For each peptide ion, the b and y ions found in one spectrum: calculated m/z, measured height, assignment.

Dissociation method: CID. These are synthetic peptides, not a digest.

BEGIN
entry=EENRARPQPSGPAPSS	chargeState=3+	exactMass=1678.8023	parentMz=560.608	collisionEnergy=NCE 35
193.082 / 1% "y2"; 259.092 / 1% "b2"; 290.135 / 11% "y3"; 361.172 / 1% "y4"; 373.135 / 1% "b3";
378.691 / 1% "b6^2"; 458.225 / 1% "y5"; 491.247 / 1% "b8^2"; 515.246 / 1% "y6"; 529.237 / 1% "b4";
539.773 / 1% "b9^2"; 576.294 / 1% "y12^2"; 583.289 / 1% "b10^2"; 600.274 / 1% "b5"; 602.278 / 1% "y7";
611.800 / 1% "b11^2"; 660.326 / 1% "b12^2"; 695.845 / 100% "b13^2"; 699.331 / 1% "y8"; 744.371 / 1% "b14^2";
756.375 / 1% "b6"; 775.887 / 1% "y15^2"; 787.887 / 3% "b15^2"; 924.442 / 1% "y10"
END

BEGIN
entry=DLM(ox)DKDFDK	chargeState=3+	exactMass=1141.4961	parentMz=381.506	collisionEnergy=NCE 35
131.574 / 1% "y2^2"; 147.113 / 4% "y1"; 205.108 / 1% "y3^2"; 229.118 / 11% "b2"; 262.140 / 6% "y2";
262.621 / 6% "y4^2"; 310.141 / 4% "b5^2"; 326.669 / 8% "y5^2"; 367.655 / 9% "b6^2"; 384.182 / 2% "y6^2";
409.208 / 10% "y3"; 441.189 / 3% "b7^2"; 457.700 / 100% "y7^2"; 491.181 / 1% "b4"; 498.703 / 5% "b8^2";
514.242 / 11% "y8^2"; 524.235 / 9% "y4"; 619.276 / 1% "b5"; 652.330 / 1% "y5"; 734.303 / 1% "b6";
767.357 / 1% "y6"; 881.371 / 1% "b7"
END

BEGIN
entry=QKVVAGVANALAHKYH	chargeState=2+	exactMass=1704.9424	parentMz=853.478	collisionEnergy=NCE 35
257.161 / 2% "b2"; 319.140 / 17% "y2"; 356.229 / 4% "b3"; 377.235 / 40% "b8^2"; 447.235 / 17% "y3";
455.298 / 3% "b4"; 477.251 / 21% "y8^2"; 526.317 / 8% "b11^2"; 526.335 / 8% "b5"; 562.304 / 2% "y10^2";
583.356 / 14% "b6"; 584.294 / 22% "y4"; 626.333 / 11% "y12^2"; 630.365 / 1% "b13^2"; 655.331 / 18% "y5";
675.867 / 25% "y13^2"; 682.425 / 8% "b7"; 694.412 / 6% "b14^2"; 725.402 / 19% "y14^2"; 753.462 / 17% "b8";
768.415 / 6% "y6"; 775.944 / 100% "b15^2"; 789.449 / 22% "y15^2"; 839.452 / 7% "y7"; 867.505 / 3% "b9";
953.495 / 13% "y8"; 1024.532 / 31% "y9"; 1051.626 / 6% "b11"; 1122.663 / 9% "b12"; 1123.601 / 24% "y10";
1180.622 / 37% "y11"; 1251.659 / 19% "y12"; 1259.722 / 13% "b13"; 1350.728 / 11% "y13"; 1387.817 / 7% "b14";
1449.796 / 4% "y14"; 1550.880 / 10% "b15"
END

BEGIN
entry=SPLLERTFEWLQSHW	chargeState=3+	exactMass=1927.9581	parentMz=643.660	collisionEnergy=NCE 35
185.092 / 3% "b2"; 205.097 / 23% "y1"; 215.098 / 1% "y3^2"; 279.127 / 4% "y4^2"; 298.176 / 36% "b3";
335.669 / 18% "y5^2"; 342.156 / 17% "y2"; 348.706 / 5% "b6^2"; 399.229 / 7% "b7^2"; 411.260 / 31% "b4";
429.188 / 82% "y3"; 472.764 / 10% "b8^2"; 493.230 / 6% "y7^2"; 540.303 / 51% "b5"; 557.247 / 100% "y4";
566.764 / 39% "y8^2"; 617.288 / 39% "y9^2"; 630.325 / 25% "b10^2"; 670.331 / 81% "y5"; 686.867 / 99% "b11^2";
696.404 / 28% "b6"; 750.896 / 18% "b12^2"; 794.412 / 10% "b13^2"; 797.452 / 23% "b7"; 856.410 / 76% "y6";
944.520 / 17% "b8"; 985.453 / 32% "y7"; 1073.563 / 35% "b9"; 1132.521 / 4% "y8"; 1233.569 / 1% "y9";
1259.642 / 10% "b10"; 1372.726 / 2% "b11"; 1389.670 / 1% "y10"; 1500.785 / 1% "b12"; 1587.817 / 1% "b13"
END

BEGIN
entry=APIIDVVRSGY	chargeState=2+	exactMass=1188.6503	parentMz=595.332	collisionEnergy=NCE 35
169.097 / 1% "b2"; 182.081 / 3% "y1"; 239.103 / 2% "y2"; 282.181 / 17% "b3"; 291.156 / 1% "y5^2";
326.135 / 6% "y3"; 395.265 / 17% "b4"; 398.203 / 1% "y7^2"; 432.769 / 4% "b8^2"; 454.745 / 1% "y8^2";
476.285 / 4% "b9^2"; 482.236 / 31% "y4"; 504.795 / 10% "b10^2"; 510.292 / 15% "b5"; 511.287 / 9% "y9^2";
559.814 / 39% "y10^2"; 581.304 / 36% "y5"; 609.361 / 11% "b6"; 680.373 / 30% "y6"; 708.429 / 11% "b7";
795.400 / 100% "y7"; 864.530 / 21% "b8"; 908.484 / 68% "y8"; 951.562 / 4% "b9"; 1008.584 / 7% "b10";
1021.568 / 21% "y9"; 1118.620 / 1% "y10"
END

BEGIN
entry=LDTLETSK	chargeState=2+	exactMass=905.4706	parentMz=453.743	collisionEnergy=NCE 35
147.113 / 1% "y1"; 229.118 / 39% "b2"; 234.145 / 1% "y2"; 289.163 / 1% "y5^2"; 330.166 / 18% "b3";
335.193 / 8% "y3"; 339.687 / 3% "y6^2"; 397.201 / 4% "y7^2"; 443.250 / 4% "b4"; 464.235 / 20% "y4";
572.293 / 3% "b5"; 577.319 / 15% "y5"; 673.340 / 1% "b6"; 678.367 / 100% "y6"; 760.372 / 1% "b7";
793.394 / 14% "y7"
END

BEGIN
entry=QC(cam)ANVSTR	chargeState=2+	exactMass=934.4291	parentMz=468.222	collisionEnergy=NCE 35
175.119 / 15% "y1"; 276.167 / 12% "y2"; 289.096 / 3% "b2"; 324.177 / 2% "y6^2"; 360.134 / 7% "b3";
363.199 / 49% "y3"; 404.193 / 16% "y7^2"; 462.267 / 100% "y4"; 474.177 / 2% "b4"; 573.245 / 9% "b5";
576.310 / 16% "y5"; 647.347 / 10% "y6"; 660.277 / 4% "b6"; 761.325 / 7% "b7"; 807.378 / 7% "y7"
END

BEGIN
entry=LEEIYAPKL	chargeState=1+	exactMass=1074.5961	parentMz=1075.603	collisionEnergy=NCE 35
357.250 / 86% "y3"; 372.177 / 28% "b3"; 428.287 / 27% "y4"; 485.261 / 16% "b4"; 591.350 / 42% "y5";
648.324 / 11% "b5"; 704.434 / 31% "y6"; 719.361 / 68% "b6"; 816.414 / 70% "b7"; 833.477 / 57% "y7";
944.509 / 100% "b8"; 962.519 / 47% "y8"
END

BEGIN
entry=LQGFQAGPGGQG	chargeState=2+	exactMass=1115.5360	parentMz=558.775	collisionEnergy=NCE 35
204.098 / 2% "y2"; 242.150 / 7% "b2"; 261.119 / 4% "y3"; 299.171 / 6% "b3"; 318.141 / 2% "y4";
415.194 / 32% "y5"; 446.240 / 50% "b4"; 472.215 / 100% "y6"; 543.252 / 73% "y7"; 574.298 / 67% "b5";
645.336 / 89% "b6"; 671.311 / 55% "y8"; 702.357 / 25% "b7"; 799.410 / 2% "b8"; 818.379 / 4% "y9";
856.431 / 9% "b9"; 875.401 / 8% "y10"; 913.453 / 8% "b10"; 1003.459 / 1% "y11"; 1041.511 / 1% "b11"
END

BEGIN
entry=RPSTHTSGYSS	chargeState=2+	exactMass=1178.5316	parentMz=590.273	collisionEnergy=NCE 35
193.082 / 4% "y2"; 254.161 / 7% "b2"; 290.154 / 1% "b5^2"; 340.677 / 5% "b6^2"; 341.193 / 5% "b3";
356.145 / 2% "y3"; 384.193 / 5% "b7^2"; 412.704 / 32% "b8^2"; 413.167 / 32% "y4"; 420.180 / 1% "y8^2";
442.241 / 5% "b4"; 494.236 / 96% "b9^2"; 500.199 / 6% "y5"; 512.223 / 1% "y10^2"; 537.752 / 100% "b10^2";
579.300 / 25% "b5"; 601.246 / 5% "y6"; 680.347 / 22% "b6"; 738.305 / 5% "y7"; 767.379 / 15% "b7";
824.401 / 17% "b8"; 839.353 / 1% "y8"; 926.385 / 6% "y9"; 987.464 / 15% "b9"; 1023.438 / 3% "y10";
1074.496 / 1% "b10"
END

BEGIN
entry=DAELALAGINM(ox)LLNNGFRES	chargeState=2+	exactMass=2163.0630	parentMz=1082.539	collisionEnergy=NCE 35
316.114 / 1% "b3"; 391.194 / 25% "y3"; 429.198 / 6% "b4"; 500.235 / 17% "b5"; 538.262 / 14% "y4";
595.283 / 48% "y5"; 613.319 / 27% "b6"; 684.356 / 51% "b7"; 709.326 / 51% "y6"; 712.354 / 2% "y12^2";
740.864 / 2% "y13^2"; 741.378 / 37% "b8"; 776.383 / 1% "y14^2"; 823.369 / 100% "y7"; 832.925 / 6% "y15^2";
854.462 / 48% "b9"; 868.443 / 8% "y16^2"; 924.985 / 9% "y17^2"; 936.453 / 53% "y8"; 965.496 / 97% "b18^2";
968.505 / 14% "b10"; 989.507 / 8% "y18^2"; 1025.025 / 12% "y19^2"; 1030.017 / 72% "b19^2"; 1049.537 / 30% "y9";
1115.540 / 29% "b11"; 1196.573 / 24% "y10"; 1228.624 / 43% "b12"; 1310.616 / 82% "y11"; 1341.708 / 77% "b13";
1423.700 / 15% "y12"; 1455.751 / 36% "b14"; 1480.721 / 91% "y13"; 1551.758 / 37% "y14"; 1569.794 / 27% "b15";
1626.816 / 11% "b16"; 1664.842 / 12% "y15"; 1735.880 / 4% "y16"; 1773.884 / 23% "b17"; 1848.964 / 1% "y17";
1929.985 / 1% "b18"
END

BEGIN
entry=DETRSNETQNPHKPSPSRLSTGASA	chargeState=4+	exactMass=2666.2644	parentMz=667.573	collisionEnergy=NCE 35
245.077 / 3% "b2"; 248.124 / 2% "y3"; 251.616 / 1% "b4^2"; 295.132 / 1% "b5^2"; 305.146 / 1% "y4";
346.124 / 1% "b3"; 352.154 / 1% "b6^2"; 406.193 / 1% "y5"; 416.675 / 3% "b7^2"; 420.230 / 1% "y13^3";
425.225 / 1% "y9^2"; 465.916 / 1% "y14^3"; 467.199 / 6% "b8^2"; 470.540 / 1% "b12^3"; 473.751 / 5% "y10^2";
498.267 / 1% "y15^3"; 502.226 / 2% "b4"; 513.238 / 4% "b13^3"; 517.267 / 1% "y11^2"; 531.228 / 5% "b9^2";
536.281 / 1% "y16^3"; 545.589 / 1% "b14^3"; 565.794 / 5% "y12^2"; 574.599 / 5% "b15^3"; 588.250 / 12% "b10^2";
589.258 / 6% "b5"; 606.309 / 6% "y7"; 606.950 / 19% "b16^3"; 612.650 / 10% "y18^3"; 629.841 / 8% "y13^2";
636.776 / 18% "b11^2"; 655.664 / 2% "y19^3"; 693.679 / 2% "y20^3"; 698.371 / 6% "y14^2"; 703.301 / 4% "b6";
705.306 / 5% "b12^2"; 722.689 / 2% "y21^3"; 725.689 / 6% "b19^3"; 746.897 / 38% "y15^2"; 754.700 / 14% "b20^3";
769.353 / 14% "b13^2"; 774.723 / 3% "y22^3"; 803.918 / 16% "y16^2"; 808.406 / 100% "y23^3"; 831.069 / 14% "b23^3";
849.442 / 2% "y9"; 851.420 / 7% "y24^3"; 867.948 / 10% "y17^2"; 909.922 / 2% "b16^2"; 918.472 / 4% "y18^2";
933.391 / 6% "b8"; 946.495 / 4% "y10"; 953.438 / 1% "b17^2"; 982.993 / 1% "y19^2"; 1031.489 / 1% "b18^2";
1033.527 / 1% "y11"; 1061.449 / 4% "b9"; 1083.530 / 1% "y21^2"; 1130.580 / 3% "y12"; 1131.547 / 2% "b20^2";
1161.581 / 1% "y22^2"; 1175.492 / 5% "b10"; 1210.581 / 1% "b22^2"; 1246.100 / 1% "b23^2"; 1258.675 / 1% "y13";
1276.626 / 1% "y24^2"; 1395.734 / 1% "y14"; 1409.604 / 1% "b12"; 1492.787 / 1% "y15"
END

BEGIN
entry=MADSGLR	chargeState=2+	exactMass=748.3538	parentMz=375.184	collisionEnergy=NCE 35
175.119 / 39% "y1"; 203.085 / 24% "b2"; 274.145 / 3% "y5^2"; 288.203 / 3% "y2"; 318.112 / 12% "b3";
345.224 / 11% "y3"; 405.144 / 6% "b4"; 432.257 / 16% "y4"; 462.165 / 39% "b5"; 547.283 / 100% "y5";
575.249 / 2% "b6"; 618.321 / 57% "y6"
END